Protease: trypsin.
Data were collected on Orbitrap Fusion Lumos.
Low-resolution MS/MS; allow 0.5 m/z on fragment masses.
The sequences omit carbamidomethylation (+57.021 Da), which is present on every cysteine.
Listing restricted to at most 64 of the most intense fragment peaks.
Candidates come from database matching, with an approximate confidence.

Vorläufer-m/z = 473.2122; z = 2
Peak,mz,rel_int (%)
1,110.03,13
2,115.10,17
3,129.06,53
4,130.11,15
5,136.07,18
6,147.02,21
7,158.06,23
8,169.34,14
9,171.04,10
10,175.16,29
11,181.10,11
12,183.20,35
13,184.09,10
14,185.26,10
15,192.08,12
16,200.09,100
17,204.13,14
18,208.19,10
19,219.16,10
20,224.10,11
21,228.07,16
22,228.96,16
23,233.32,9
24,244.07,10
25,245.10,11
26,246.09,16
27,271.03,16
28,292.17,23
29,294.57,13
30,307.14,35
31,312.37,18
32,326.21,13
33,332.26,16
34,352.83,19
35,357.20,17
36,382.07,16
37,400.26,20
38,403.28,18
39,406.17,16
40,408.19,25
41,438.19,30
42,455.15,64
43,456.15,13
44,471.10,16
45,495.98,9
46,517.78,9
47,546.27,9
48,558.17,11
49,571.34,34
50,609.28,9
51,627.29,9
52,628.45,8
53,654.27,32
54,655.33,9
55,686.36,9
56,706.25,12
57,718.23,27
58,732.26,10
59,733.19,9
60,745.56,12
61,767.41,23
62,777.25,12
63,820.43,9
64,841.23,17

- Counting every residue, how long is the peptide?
  The peptide is 7 residues long.

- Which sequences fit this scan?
  NIM[Oxidation]YTCK
Probability correct: 99%

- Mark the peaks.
  129.06 is y1-H2O+, 136.07 is immonium Y, 147.02 is y1+, 200.09 is a2+, 228.07 is b2+, 307.14 is y2+, 357.20 is b3-H2O+, 408.19 is y3+, 571.34 is y4+, 718.23 is y5+

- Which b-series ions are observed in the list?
  b2.

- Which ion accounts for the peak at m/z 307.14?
  The annotation at m/z 307.14 is y2+, which stands for the last 2 residues (CK), charge 1+.

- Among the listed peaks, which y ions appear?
  y1, y2, y3, y4 and y5.

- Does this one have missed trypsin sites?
  There are none.